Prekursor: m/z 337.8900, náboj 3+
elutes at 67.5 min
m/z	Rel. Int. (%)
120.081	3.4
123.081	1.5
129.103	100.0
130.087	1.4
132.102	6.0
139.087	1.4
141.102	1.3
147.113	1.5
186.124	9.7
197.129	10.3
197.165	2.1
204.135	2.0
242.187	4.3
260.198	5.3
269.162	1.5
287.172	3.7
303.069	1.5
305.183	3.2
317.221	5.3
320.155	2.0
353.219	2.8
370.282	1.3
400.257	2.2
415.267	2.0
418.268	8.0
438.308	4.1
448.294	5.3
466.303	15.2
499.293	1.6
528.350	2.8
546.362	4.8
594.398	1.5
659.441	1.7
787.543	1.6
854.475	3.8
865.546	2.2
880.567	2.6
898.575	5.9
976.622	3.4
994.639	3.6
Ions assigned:
mz,ion
132.102,y1+
197.129,a2+
242.187,y2-H2O+
260.198,y2+
269.162,internal KTG-H2O
287.172,internal KTG
317.221,y3+
353.219,b3+
370.282,internal KLK
400.257,y4-H2O+
415.267,internal KTGK
418.268,y4+
438.308,a4+
448.294,b4-H2O+
466.303,b4+
528.350,y5-H2O+
546.362,y5+
594.398,b5+
659.441,y6+
787.543,y7+
880.567,b8+
First choice: [Gln->pyro-Glu]-QLKLKTGKL
Confidence: 0.99
Mods: cyclisation to pyroglutamate on the N-terminus | Molecular formula: C47H86N12O12 | Monoisotopic mass: 1010.6488 Da | Explained intensity: 38% | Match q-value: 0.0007 | Protein's organism: Homo sapiens | Observed mass: 1010.648 Da | Residues the ladder does not order: Q1-L2

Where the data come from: Biological source: Homo sapiens. Sample details: material: lung tumor tissue; clinical group: non-small cell lung carcinoma; extract: MHC class I immunoprecipitation (W6/32), eluted peptides. No enzymatic digestion preceded the measurement of these peptides. The peptides were measured on orbitrap.